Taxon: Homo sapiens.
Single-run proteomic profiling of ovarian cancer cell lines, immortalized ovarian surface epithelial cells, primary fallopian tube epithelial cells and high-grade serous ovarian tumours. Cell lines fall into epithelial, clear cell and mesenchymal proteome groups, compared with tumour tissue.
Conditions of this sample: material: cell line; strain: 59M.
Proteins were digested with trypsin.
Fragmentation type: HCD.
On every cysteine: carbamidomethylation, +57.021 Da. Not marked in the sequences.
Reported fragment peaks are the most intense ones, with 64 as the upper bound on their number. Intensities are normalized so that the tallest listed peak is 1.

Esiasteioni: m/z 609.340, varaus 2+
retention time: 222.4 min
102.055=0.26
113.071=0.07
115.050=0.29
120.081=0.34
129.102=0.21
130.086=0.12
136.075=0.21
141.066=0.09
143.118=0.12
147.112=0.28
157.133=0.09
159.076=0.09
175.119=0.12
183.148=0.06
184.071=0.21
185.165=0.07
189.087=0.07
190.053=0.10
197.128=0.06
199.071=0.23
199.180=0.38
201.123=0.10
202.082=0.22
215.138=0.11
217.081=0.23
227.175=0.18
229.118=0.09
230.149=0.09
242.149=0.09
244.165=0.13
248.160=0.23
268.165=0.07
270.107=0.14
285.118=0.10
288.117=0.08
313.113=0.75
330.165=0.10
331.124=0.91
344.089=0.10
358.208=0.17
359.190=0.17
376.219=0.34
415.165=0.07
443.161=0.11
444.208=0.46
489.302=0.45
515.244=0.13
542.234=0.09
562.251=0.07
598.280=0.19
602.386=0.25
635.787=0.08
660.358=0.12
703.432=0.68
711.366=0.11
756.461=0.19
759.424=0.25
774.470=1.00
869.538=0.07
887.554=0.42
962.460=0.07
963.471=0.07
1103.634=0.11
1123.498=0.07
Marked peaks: 147.112 y1; 248.160 y2; 376.219 y3; 489.302 y4; 602.386 y5; 703.432 y6; 774.470 y7; 887.554 y8; 1103.634 y10; 115.050 b1; 202.082 b2; 331.124 b3; 444.208 b4; 515.244 b5; 129.102 y1-H2O; 130.086 y1-NH3; 230.149 y2-H2O; 358.208 y3-H2O; 359.190 y3-NH3; 756.461 y7-H2O; 869.538 y8-H2O; 184.071 b2-H2O; 313.113 b3-H2O; 598.280 b6-H2O; 711.366 b7-H2O; 189.087 internal-SE-CO; 197.128 internal-TL-H2O; 199.071 internal-SE-H2O; 199.180 internal-LI-CO; 215.138 internal-TL; 217.081 internal-SE; 227.175 internal-LI; 242.149 internal-IQ; 330.165 internal-SEL; 102.055 imm. E
Assignment: [+43.0058]-ASELATLIQTK
Confidence: very strong, 99%
PTMs: carbamylation on the N-terminus
Elemental formula: C52H92N14O19
Monoisotopic mass: 1216.6663 Da
Share of listed intensity explained: 75%
Species: Homo sapiens
Order taken from the database: none